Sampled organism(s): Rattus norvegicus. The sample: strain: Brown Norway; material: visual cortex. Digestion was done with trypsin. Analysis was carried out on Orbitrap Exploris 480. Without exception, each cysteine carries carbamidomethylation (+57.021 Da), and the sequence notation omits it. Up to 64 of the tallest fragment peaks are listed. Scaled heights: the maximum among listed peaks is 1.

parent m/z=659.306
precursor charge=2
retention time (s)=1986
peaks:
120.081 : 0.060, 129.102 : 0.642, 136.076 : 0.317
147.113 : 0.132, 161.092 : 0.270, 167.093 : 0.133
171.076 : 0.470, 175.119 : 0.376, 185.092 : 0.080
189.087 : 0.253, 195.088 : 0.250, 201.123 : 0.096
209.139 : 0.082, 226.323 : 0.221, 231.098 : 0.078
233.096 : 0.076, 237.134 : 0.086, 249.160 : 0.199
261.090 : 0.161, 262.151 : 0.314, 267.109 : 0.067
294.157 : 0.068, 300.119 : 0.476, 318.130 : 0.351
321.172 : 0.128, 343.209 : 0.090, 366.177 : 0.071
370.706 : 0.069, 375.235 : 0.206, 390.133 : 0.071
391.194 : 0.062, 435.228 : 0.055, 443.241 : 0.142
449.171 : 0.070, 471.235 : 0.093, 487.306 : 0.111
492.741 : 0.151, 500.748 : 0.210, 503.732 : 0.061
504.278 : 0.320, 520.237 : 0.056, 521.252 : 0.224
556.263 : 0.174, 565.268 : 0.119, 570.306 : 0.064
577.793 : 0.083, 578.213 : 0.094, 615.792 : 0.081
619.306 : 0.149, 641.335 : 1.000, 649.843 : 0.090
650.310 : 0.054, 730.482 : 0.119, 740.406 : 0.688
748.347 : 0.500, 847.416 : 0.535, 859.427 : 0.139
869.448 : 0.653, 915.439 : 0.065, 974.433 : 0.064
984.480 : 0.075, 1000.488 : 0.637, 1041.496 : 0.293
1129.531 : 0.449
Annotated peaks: y5 = 641.34; y6 = 740.41; y7 = 869.45; y8 = 1000.49; b3-H2O = 300.12; b2-H2O = 171.08; y9 = 1129.53; y1 = 175.12; b3 = 318.13; y4 = 504.28; y2 = 262.15; a2 = 161.09; b2 = 189.09; y8 2+ = 500.75; y3 = 375.24; y9-H2O 2+ = 556.26; internal EM = 261.09; y5 2+ = 321.17; y9 2+ = 565.27; internal LS = 201.12; b5 = 578.21; internal VH = 237.13; internal VH-CO = 209.14; y10 2+ = 615.79; internal TE = 231.10; internal EM-CO = 233.10; internal EVH = 366.18; internal EME = 390.13; b4 = 449.17; y6 2+ = 370.71; internal HE = 267.11; y7 2+ = 435.23; parent-H2O 2+ = 650.31
Proposed peptide: STEMEVHELSR, confident
Mods: none; Chemical formula: C53H88N16O21S; Explained intensity: 61%; Cleavages seen: 10 of 10; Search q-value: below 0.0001; Protein: Phosphatase and actin regulator 1 (Phactr1, P62024); Location: 562-572; Species: Rattus norvegicus